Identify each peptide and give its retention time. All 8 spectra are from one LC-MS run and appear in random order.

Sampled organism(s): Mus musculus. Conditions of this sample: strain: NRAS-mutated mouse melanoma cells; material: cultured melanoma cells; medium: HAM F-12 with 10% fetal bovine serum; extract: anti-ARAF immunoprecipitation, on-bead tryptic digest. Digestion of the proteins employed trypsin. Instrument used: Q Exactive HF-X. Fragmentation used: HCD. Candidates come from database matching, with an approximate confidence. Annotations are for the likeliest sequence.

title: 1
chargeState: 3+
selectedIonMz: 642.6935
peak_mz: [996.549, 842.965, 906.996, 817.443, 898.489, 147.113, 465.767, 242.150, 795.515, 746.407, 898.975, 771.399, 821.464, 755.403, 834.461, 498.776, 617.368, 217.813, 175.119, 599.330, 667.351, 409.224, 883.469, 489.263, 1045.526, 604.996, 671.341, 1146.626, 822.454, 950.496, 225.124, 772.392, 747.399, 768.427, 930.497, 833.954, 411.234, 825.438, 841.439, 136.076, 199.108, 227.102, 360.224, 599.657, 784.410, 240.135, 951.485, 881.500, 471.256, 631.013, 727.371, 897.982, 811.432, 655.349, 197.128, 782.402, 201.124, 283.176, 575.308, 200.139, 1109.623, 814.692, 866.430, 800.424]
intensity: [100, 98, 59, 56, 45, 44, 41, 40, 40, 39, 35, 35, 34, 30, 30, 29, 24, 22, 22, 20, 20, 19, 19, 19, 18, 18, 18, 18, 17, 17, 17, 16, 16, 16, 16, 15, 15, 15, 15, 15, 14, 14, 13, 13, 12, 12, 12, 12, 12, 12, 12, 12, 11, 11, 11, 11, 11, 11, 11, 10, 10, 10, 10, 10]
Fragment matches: 147.113 = y1 +K, 360.224 = y3 +NV, 489.263 = y4 +E, 617.368 = y5 +K, 746.407 = y6 +E, 817.443 = y7 +A, 409.224 = y7^2, 465.767 = y8^2 +I, 842.965 = y14^2, 906.996 = y15^2 +Q, 604.996 = y15^3, 242.150 = b2 +IQ, 655.349 = b5 +QER, 768.427 = b6 +L, 996.549 = b8 +LD, 498.776 = b8^2, 1109.623 = b9 +I, 471.256 = y4-18, 800.424 = y7-17, 833.954 = y14-18^2, 834.461 = y14-17^2, 897.982 = y15-18^2, 898.489 = y15-17^2, 225.124 = b2-17
Best candidate: IQQERLLDIAEKENVK (confidence 0.99)
Elution time: 47.4 minutes

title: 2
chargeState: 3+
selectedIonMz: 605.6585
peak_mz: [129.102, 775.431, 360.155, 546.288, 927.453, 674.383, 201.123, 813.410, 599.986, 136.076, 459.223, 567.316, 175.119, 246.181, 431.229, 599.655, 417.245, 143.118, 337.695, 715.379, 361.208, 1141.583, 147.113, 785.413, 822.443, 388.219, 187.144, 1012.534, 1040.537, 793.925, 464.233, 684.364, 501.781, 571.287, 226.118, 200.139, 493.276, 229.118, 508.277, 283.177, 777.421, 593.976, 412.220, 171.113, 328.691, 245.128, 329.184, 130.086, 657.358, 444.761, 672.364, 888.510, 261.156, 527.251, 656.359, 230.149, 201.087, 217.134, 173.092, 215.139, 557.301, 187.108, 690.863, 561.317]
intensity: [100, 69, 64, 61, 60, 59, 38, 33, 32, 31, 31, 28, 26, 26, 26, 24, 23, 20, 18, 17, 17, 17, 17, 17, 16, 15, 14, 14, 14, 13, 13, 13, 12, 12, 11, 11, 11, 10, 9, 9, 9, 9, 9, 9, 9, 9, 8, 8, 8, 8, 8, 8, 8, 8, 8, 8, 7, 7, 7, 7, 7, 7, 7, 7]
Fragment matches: 175.119 = y1 +R, 417.245 = y3 +LE, 546.288 = y4 +E, 674.383 = y5 +K, 337.695 = y5^2, 775.431 = y6 +T, 388.219 = y6^2, 888.510 = y7 +L, 444.761 = y7^2, 501.781 = y8^2 +N, 793.925 = y13^2, 567.316 = y14^3 +L, 229.118 = b2 +DL, 571.287 = b5 +GRE, 684.364 = b6 +I, 813.410 = b7 +E, 927.453 = b8 +N, 464.233 = b8^2, 1040.537 = b9 +L, 1141.583 = b10 +T, 657.358 = y5-17, 328.691 = y5-18^2, 329.184 = y5-17^2, 557.301 = y9-18^2, 785.413 = y13-17^2, 690.863 = b12-18^2, 201.123 = a2, 599.655 = precursor-18^3, 599.986 = precursor-17^3, 143.118 = internal-LG-28, 171.113 = internal-LG, 187.144 = internal-LT-28, 215.139 = internal-LT, 230.149 = internal-TK
Best candidate: DLGREIENLTKELER (confidence 0.99)
Elution time: 78.1 minutes

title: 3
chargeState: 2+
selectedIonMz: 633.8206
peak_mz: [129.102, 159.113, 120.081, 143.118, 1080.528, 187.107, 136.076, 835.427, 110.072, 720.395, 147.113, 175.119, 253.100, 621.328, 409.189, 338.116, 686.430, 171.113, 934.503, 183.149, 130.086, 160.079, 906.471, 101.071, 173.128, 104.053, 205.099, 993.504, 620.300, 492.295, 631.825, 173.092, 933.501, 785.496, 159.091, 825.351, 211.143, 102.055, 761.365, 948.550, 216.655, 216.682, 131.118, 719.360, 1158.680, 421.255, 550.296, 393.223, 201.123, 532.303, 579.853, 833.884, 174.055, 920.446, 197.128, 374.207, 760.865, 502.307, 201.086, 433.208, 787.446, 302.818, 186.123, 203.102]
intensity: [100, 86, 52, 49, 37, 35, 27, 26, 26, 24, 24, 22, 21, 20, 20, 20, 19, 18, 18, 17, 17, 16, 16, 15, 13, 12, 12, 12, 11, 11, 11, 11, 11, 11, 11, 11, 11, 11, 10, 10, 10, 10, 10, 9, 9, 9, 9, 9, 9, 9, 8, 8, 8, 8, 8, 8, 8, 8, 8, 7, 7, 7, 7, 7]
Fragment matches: 393.223 = y3 +ARF, 492.295 = y4 +V, 621.328 = y5 +E, 720.395 = y6 +V, 835.427 = y7 +D, 906.471 = y8 +A, 993.504 = y9 +S, 1080.528 = y10 +S, 187.107 = b2 +SV, 159.113 = a2, 102.055 = imm. E, 120.081 = imm. F
Best candidate: SVSSADVEVARF (confidence 0.99)
Elution time: 54.2 minutes

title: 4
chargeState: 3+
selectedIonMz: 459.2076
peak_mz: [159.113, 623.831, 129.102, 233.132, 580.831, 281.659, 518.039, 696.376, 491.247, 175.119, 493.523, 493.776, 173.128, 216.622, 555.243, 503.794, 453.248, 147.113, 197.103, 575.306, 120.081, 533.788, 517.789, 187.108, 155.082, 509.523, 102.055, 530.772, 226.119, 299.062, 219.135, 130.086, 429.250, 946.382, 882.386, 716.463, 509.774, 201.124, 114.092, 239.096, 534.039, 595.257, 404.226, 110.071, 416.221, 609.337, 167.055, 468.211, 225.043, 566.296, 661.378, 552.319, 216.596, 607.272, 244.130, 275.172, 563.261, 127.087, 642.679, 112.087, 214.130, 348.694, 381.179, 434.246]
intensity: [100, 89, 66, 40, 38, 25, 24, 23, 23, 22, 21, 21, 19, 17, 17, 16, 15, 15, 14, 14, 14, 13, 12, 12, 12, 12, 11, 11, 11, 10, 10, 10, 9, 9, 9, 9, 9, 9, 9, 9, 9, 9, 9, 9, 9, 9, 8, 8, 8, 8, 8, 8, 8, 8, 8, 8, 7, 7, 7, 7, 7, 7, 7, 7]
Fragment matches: 147.113 = y1 +K, 381.179 = y3 +SM(ox), 468.211 = y4 +S, 555.243 = y5 +S, 946.382 = y8 +DFE, 595.257 = y10^2 +DK, 187.108 = b2 +SV, 129.102 = y1-18, 130.086 = y1-17, 491.247 = y5-64, 882.386 = y8-64, 159.113 = a2, 102.055 = imm. E, 120.081 = imm. F
Best candidate: SVDKDFESSSM(ox)K (confidence 0.99)
Elution time: 23.5 minutes

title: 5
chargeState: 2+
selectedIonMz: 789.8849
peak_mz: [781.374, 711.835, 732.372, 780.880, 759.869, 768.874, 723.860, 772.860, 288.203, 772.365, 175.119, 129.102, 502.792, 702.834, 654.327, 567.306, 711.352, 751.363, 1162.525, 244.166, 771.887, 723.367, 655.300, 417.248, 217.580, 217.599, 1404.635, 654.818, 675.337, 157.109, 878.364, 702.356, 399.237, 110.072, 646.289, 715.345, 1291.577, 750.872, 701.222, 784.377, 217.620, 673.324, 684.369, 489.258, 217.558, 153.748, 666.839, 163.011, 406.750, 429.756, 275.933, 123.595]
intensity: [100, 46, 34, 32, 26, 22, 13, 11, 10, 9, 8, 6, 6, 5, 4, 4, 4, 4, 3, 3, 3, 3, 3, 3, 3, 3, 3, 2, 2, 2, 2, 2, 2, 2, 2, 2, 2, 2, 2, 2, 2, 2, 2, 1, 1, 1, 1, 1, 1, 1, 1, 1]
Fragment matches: 175.119 = y1 +R, 288.203 = y2 +L, 417.248 = y3 +E, 502.792 = y7^2, 567.306 = y8^2 +E, 732.372 = y11^2 +NSE, 878.364 = b7, 1162.525 = b9 +QR, 1291.577 = b10 +E, 646.289 = b10^2, 1404.635 = b11 +L, 702.834 = b11^2, 157.109 = y1-18, 399.237 = y3-18, 684.369 = y5-17, 666.839 = y10-17^2, 723.367 = y11-18^2, 723.860 = y11-17^2, 780.880 = precursor-18^2, 781.374 = precursor-17^2
Best candidate: DNSEEFRQRELR (confidence 0.99)
Elution time: 26.8 minutes

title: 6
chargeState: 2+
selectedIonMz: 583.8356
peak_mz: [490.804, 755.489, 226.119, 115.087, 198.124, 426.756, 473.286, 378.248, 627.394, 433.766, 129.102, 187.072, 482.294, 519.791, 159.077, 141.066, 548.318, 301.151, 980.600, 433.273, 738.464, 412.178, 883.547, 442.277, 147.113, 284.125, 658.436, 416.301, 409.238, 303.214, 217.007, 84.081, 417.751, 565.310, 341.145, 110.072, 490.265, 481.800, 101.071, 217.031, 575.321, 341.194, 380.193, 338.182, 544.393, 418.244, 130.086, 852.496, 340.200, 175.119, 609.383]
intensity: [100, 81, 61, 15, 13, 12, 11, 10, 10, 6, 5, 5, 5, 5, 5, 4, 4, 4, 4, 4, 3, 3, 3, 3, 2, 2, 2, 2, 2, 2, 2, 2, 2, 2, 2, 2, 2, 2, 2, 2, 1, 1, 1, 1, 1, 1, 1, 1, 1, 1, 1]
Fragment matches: 147.113 = y1 +K, 303.214 = y2 +R, 416.301 = y3 +I, 544.393 = y4 +K, 658.436 = y5 +N, 755.489 = y6 +P, 378.248 = y6^2, 883.547 = y7 +Q, 442.277 = y7^2, 980.600 = y8 +P, 490.804 = y8^2, 548.318 = y9^2 +D, 187.072 = b2 +AD, 284.125 = b3 +P, 412.178 = b4 +Q, 129.102 = y1-18, 130.086 = y1-17, 738.464 = y6-17, 433.766 = y7-17^2, 482.294 = y8-17^2, 159.077 = a2, 575.321 = precursor-17^2, 198.124 = internal-PQ-28, 226.119 = internal-PQ, 340.200 = internal-PNK, 341.145 = internal-DPQ, 565.310 = internal-PQPNK, 609.383 = internal-PNKIR, 84.081 = imm. K-17, 101.071 = imm. Q
Best candidate: ADPQPNKIRK (confidence 0.99)
Elution time: 16.5 minutes

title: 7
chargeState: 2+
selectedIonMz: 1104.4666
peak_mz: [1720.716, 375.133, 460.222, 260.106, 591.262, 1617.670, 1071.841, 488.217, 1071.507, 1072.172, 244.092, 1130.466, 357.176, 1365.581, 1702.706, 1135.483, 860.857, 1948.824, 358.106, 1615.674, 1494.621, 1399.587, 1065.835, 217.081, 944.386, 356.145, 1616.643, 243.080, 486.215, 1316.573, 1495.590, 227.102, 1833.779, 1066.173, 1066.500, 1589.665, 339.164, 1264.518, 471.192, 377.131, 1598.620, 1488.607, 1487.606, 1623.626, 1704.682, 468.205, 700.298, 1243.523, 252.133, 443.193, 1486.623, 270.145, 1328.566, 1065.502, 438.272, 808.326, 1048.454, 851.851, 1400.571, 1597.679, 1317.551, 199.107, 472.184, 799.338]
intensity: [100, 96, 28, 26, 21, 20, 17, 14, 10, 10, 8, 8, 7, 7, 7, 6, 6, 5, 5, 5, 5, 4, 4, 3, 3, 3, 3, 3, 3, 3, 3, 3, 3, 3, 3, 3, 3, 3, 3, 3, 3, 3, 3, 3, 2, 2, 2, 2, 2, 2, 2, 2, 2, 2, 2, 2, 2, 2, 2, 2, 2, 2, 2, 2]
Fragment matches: 591.262 = y6, 1048.454 = y10, 1135.483 = y11 +S, 1264.518 = y12 +E, 1365.581 = y13 +T, 1494.621 = y14 +E, 1720.716 = y16 +PE, 860.857 = y16^2, 1833.779 = y17 +I, 1948.824 = y18 +D, 260.106 = b2 +MQ, 375.133 = b3 +D, 488.217 = b4 +I, 1316.573 = b11, 1488.607 = b13 +DG, 1617.670 = b14 +E, 217.081 = y2-18, 1702.706 = y16-18, 851.851 = y16-18^2, 243.080 = b2-17, 358.106 = b3-17, 471.192 = b4-17, 460.222 = a4, 1589.665 = a14, 199.107 = internal-PT, 227.102 = internal-PE, 244.092 = internal-QD, 252.133 = internal-PTA-18, 270.145 = internal-PTA, 356.145 = internal-PEE, 357.176 = internal-QDI, 486.215 = internal-PTASE
Best candidate: MQDIPEETESRDGEPTASES (confidence 0.99)
Elution time: 44.0 minutes

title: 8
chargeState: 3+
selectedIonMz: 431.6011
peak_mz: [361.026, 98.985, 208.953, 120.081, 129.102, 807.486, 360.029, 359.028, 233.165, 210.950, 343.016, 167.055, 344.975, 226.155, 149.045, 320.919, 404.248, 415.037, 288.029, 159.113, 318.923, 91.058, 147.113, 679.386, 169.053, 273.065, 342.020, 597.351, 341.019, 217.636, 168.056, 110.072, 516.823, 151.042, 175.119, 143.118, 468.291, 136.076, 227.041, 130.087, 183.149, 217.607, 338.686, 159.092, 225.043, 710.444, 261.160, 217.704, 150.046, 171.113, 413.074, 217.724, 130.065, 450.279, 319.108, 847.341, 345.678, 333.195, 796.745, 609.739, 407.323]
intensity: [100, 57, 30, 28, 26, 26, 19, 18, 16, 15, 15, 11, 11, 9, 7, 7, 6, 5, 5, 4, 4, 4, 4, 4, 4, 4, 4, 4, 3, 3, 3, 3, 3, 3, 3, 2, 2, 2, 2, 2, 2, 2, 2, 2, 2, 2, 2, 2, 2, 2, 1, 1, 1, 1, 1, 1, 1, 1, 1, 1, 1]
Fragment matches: 147.113 = y1 +K, 450.279 = y3 +FR, 597.351 = y4 +F, 710.444 = y5 +L, 807.486 = y6 +P, 404.248 = y6^2, 468.291 = y7^2 +K, 516.823 = y8^2 +P, 261.160 = b2 +FL, 129.102 = y1-18, 130.087 = y1-17, 233.165 = a2, 120.081 = imm. F
Best candidate: FLPKPLFFRK (confidence 0.99)
Elution time: 50.3 minutes